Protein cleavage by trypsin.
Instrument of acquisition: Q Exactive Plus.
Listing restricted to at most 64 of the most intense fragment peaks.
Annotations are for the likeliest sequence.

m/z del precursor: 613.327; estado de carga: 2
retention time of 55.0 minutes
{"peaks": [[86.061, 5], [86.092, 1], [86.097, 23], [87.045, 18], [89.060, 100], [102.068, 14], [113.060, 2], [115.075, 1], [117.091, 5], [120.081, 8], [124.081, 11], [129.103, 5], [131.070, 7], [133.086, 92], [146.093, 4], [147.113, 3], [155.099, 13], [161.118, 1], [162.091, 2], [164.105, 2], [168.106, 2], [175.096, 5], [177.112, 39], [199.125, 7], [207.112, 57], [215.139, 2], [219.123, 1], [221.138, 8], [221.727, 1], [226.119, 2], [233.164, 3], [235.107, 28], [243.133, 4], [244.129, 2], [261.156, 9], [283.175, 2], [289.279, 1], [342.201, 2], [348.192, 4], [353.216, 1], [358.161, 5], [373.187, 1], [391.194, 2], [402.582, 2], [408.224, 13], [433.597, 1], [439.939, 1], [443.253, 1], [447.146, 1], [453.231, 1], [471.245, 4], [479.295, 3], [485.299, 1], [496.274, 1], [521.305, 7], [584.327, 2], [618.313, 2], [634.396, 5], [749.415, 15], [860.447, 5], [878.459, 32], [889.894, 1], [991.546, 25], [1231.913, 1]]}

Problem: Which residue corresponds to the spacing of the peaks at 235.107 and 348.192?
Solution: gap=113.085; residue=leucine or isoleucine (L/I); residue mass=113.084

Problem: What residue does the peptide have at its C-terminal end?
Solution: Lysine, symbol K.

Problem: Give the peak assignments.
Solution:
- 86.097: L/I immonium
- 120.081: F immonium
- 129.103: y1-H2O
- 147.113: y1
- 207.112: a2
- 235.107: b2
- 244.129: y2-NH3
- 261.156: y2
- 342.201: int. DLL
- 348.192: b3
- 358.161: int. IED
- 391.194: y3-NH3
- 408.224: y3
- 471.245: int. IEDL
- 496.274: y8²⁺
- 521.305: y4
- 634.396: y5
- 749.415: y6
- 860.447: y7-H2O
- 878.459: y7
- 991.546: y8

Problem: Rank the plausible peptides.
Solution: SFIEDLLFNK (secure, 99%)